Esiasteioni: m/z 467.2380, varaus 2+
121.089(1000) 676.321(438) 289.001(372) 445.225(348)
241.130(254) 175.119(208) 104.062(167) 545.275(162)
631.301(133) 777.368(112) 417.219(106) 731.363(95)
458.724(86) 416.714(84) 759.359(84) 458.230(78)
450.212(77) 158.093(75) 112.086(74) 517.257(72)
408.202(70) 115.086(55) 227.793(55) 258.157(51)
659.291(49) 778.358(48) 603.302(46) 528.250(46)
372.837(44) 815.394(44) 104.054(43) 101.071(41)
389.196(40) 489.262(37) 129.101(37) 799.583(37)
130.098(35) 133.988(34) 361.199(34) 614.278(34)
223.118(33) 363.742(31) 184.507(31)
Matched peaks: immonium Q (101.071), immonium M (104.054), immonium R-NH3 (112.086), y1-NH3+ (158.093), y1+ (175.119), b2-NH3+ (241.130), b2+ (258.157), a3+ (361.199), b3+ (389.196), y6-NH3++ (408.202), y6++ (416.714), y3+ (417.219), precursor-H2O++ (458.230), precursor-NH3++ (458.724), a4+ (489.262), b4+ (517.257), y4-NH3+ (528.250), y4+ (545.275), a5+ (603.302), b5-NH3+ (614.278), b5+ (631.301), y5-NH3+ (659.291), y5+ (676.321), a6+ (731.363), b6+ (759.359), y6-NH3+ (815.394)
Rank 1: TRMQNQR, confident
Mods: none
Elemental formula: C35H64N16O12S
Calculated monoisotopic mass: 932.4610 Da
Observed mass: 932.461 Da
Stretches of unproven order: none

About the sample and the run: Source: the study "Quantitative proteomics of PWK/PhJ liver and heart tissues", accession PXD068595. Species: Mus musculus. Sample details: strain: PWK/PhJ; material: heart. Protease for the digest: trypsin. Fragment spectra were generated by HCD and measured on Orbitrap Exploris 480.